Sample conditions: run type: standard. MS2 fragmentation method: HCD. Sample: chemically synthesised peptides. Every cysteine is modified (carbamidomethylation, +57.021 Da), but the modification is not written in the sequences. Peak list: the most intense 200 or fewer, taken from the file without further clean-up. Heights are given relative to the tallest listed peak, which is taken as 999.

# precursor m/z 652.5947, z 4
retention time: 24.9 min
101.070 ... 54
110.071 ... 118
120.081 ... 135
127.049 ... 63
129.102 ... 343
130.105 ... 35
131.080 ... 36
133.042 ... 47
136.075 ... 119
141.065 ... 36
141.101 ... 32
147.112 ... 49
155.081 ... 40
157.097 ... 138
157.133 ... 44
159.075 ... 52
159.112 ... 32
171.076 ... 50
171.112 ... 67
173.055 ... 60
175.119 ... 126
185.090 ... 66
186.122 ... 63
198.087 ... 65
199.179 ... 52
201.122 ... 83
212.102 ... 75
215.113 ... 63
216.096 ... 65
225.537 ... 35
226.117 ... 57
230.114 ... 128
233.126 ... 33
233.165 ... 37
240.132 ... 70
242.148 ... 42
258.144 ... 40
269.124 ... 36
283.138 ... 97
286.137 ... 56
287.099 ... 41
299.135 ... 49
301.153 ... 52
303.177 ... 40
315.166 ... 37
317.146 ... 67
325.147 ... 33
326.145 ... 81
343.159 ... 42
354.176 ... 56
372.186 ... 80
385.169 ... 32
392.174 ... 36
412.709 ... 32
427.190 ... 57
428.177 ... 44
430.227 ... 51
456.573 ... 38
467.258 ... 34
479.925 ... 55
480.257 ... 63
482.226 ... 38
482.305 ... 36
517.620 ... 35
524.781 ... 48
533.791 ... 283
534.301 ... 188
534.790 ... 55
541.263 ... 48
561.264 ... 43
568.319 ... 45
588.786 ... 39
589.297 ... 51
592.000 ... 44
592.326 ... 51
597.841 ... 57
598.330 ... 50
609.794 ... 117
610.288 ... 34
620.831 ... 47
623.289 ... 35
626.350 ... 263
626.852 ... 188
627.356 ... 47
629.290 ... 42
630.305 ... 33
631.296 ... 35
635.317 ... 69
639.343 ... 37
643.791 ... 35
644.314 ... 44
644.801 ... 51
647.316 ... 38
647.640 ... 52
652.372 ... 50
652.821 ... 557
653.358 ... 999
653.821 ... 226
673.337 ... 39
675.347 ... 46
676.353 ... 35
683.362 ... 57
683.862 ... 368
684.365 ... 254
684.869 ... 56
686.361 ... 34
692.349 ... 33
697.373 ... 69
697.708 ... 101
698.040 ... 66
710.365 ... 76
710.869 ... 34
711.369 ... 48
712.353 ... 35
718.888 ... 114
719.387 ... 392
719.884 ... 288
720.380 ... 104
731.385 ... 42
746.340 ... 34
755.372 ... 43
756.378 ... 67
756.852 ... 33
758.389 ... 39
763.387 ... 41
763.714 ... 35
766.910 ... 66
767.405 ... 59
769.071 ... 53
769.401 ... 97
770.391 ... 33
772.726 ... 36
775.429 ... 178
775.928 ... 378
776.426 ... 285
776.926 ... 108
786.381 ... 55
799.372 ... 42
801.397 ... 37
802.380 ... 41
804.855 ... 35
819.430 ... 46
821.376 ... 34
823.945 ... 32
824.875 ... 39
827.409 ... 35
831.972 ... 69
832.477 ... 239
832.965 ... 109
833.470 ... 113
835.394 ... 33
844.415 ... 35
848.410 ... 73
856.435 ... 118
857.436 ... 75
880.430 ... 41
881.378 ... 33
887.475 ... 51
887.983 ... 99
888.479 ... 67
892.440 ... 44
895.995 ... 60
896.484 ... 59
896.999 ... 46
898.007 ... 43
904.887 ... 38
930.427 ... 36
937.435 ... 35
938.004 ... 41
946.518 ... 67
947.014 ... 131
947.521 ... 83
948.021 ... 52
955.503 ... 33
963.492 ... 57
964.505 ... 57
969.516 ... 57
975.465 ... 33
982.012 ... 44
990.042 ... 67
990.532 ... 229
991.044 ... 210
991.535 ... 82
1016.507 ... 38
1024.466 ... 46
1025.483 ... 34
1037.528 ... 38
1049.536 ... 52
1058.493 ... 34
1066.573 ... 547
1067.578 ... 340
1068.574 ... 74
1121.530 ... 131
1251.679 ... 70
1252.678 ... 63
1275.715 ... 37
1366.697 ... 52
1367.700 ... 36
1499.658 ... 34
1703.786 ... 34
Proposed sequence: GDIGGTQSTQILANGKPLSSNHKQR - 99%
PTMs: none
Formula: C108H183N37O38
Theoretical neutral mass: 2606.3525 Da
Precursor error: -1.1 ppm
Intensity explained: 30%
Cleavages seen: 20 of 24
Stretches of unproven order: G1-D2, G5-Q7, H22-K23
Labelled peaks: {"175.119": "y1", "303.177": "y2", "568.319": "y4", "769.401": "y6", "856.435": "y7", "969.516": "y8", "1066.573": "y9", "533.791": "y9^2", "597.841": "y10^2", "1251.679": "y11", "626.350": "y11^2", "683.362": "y12^2", "718.888": "y13^2", "775.429": "y14^2", "831.972": "y15^2", "895.995": "y16^2", "946.518": "y17^2", "990.042": "y18^2", "173.055": "b2", "286.137": "b3", "343.159": "b4", "629.290": "b7", "1058.493": "b11", "963.492": "b20^2", "769.071": "b23^3", "1049.536": "y9-NH3", "524.781": "y9-H2O^2", "710.365": "y13-NH3^2", "766.910": "y14-NH3^2", "887.475": "y16-NH3^2", "938.004": "y17-NH3^2", "325.147": "b4-H2O", "258.144": "a3", "315.166": "a4", "198.087": "internal GGT-H2O", "216.096": "internal GGT", "299.135": "internal TQS-H2O", "317.146": "internal TQS", "430.227": "internal STQI", "101.070": "immonium Q", "110.071": "immonium H", "626.852": "y11^2 isotope", "627.356": "y11^2 2nd isotope", "710.869": "y13-NH3^2 isotope", "711.369": "y13-NH3^2 2nd isotope", "767.405": "y14-NH3^2 isotope", "857.436": "y7 isotope", "887.983": "y16-NH3^2 isotope", "888.479": "y16-NH3^2 2nd isotope", "947.014": "y17^2 isotope", "947.521": "y17^2 2nd isotope", "948.021": "y17^2 3rd isotope", "1067.578": "y9 isotope", "1068.574": "y9 2nd isotope", "1252.678": "y11 isotope"}